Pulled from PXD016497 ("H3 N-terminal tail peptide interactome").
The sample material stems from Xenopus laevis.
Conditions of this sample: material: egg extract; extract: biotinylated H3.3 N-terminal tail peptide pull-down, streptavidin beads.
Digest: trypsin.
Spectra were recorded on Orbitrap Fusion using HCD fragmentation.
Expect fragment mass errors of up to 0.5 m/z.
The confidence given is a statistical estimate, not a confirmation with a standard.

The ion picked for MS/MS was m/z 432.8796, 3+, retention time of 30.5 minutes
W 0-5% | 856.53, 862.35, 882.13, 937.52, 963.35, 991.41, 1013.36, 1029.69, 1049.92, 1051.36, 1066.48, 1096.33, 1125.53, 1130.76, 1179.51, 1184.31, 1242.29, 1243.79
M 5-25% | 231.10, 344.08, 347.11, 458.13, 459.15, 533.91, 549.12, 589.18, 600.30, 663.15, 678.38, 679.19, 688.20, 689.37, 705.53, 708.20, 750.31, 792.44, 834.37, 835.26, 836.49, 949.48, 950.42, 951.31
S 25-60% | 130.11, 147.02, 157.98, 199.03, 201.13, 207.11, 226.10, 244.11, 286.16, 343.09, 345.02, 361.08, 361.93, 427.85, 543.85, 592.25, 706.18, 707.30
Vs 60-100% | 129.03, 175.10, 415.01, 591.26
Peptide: LSFDKDGMVER
ID confidence: 0.99
Modifications: none
Elemental formula: C55H89N15O19S
Monoisotopic mass: 1295.6180 Da
Precursor error: -0.8 ppm
Matched intensity: 24%
Backbone bonds with an ion: 5 of 10
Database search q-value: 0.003
Order taken from the database: L1-S2, D6-E10
Interpreted peaks: {"y1+": 175.10, "b2+": 201.13, "y2-H2O+": 286.16, "y9++": 549.12, "y5+ or b5+": 591.26, "b6-H2O+ or y6-H2O+": 688.20, "y6+": 706.18, "y7+": 834.37, "y8+": 949.48, "y9+": 1096.33}